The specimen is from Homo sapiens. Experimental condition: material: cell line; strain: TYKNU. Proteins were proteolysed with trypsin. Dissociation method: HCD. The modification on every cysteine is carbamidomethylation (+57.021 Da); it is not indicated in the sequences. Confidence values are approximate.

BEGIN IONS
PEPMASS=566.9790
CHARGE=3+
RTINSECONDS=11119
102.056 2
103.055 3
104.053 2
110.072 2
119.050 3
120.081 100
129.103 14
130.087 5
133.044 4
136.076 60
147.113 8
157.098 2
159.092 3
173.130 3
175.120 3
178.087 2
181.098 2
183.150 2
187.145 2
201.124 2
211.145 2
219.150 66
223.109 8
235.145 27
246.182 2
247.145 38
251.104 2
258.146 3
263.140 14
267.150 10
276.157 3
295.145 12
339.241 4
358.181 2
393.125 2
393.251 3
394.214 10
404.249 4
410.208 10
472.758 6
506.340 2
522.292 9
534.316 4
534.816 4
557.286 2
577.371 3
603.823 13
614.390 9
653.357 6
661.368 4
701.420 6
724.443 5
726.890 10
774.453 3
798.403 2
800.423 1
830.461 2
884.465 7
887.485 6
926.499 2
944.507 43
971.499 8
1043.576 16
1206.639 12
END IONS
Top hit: VFFVYVGGESPLKEK - 99%
PTMs: none | Elemental formula: C82H123N17O22 | Mass error: +7.2 ppm | Protein match: Protein disulfide-isomerase TMX3 (TMX3, Q96JJ7)
Labelled peaks: 147.113 y(1), 276.157 y(2), 404.249 y(3), 614.390 y(5), 701.420 y(6), 830.461 y(7), 887.485 y(8), 944.507 y(9), 472.758 y(9)^2, 1043.576 y(10), 522.292 y(10)^2, 1206.639 y(11), 603.823 y(11)^2, 653.357 y(12)^2, 726.890 y(13)^2, 800.423 y(14)^2, 247.145 b(2), 394.214 b(3), 129.103 y(1)-H2O, 130.087 y(1)-NH3, 258.146 y(2)-H2O, 926.499 y(9)-H2O, 219.150 a(2), 157.098 int. VG, 183.150 int. PL-CO, 211.145 int. PL, 235.145 int. VY-CO, 263.140 int. VY, 267.150 int. FF-CO, 295.145 int. FF, 339.241 int. PLK, 410.208 int. FVY, 102.056 Imm-E, 120.081 Imm-F, 136.076 Imm-Y